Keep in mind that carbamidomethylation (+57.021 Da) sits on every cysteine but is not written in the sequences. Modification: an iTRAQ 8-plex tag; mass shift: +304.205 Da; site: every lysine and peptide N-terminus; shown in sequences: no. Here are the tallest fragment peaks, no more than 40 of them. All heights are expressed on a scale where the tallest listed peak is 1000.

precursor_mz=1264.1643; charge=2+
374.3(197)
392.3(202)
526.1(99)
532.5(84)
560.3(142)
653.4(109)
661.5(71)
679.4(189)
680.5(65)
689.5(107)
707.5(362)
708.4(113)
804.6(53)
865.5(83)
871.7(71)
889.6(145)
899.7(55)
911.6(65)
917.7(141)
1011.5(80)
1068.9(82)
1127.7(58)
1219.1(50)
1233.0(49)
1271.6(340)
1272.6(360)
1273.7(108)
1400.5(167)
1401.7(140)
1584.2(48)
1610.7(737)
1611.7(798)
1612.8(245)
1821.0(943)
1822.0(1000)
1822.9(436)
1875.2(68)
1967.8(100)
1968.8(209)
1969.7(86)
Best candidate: SPAFPLPLEPYTQEFLW[Dioxidation]R
Estimated probability: 0.85
Also possible: none
Molecular formula: C114[13C]7H175N26[15N]O32
Share of listed intensity explained: 74%
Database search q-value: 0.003
Source protein: General transcription factor 3C polypeptide 1 (Gtf3c1, Q63505)
Assigned peaks:
mz,ion
392.3,b1
532.5,a3
560.3,b3
653.4,y4
679.4,a4
689.5,b4-H2O
707.5,b4
708.4,b4 isotope
804.6,b5
889.6,a6
899.7,b6-H2O
917.7,b6
1011.5,y7
1068.9,y17++
1127.7,b8
1271.6,y9
1400.5,y10
1401.7,y10 isotope
1610.7,y12
1611.7,y12 isotope
1821.0,y14
1822.0,y14 isotope
1875.2,b14
1967.8,y15

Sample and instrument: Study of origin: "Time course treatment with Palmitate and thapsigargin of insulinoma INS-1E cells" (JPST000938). Source organism: Rattus rattus. Experimental condition: material: INS-1E insulinoma cells; strain: INS-1E. The protease used was trypsin. Fragmentation was carried out by CID, with LTQ Orbitrap Velos as the instrument. Fragment m/z values are accurate only to about 0.5.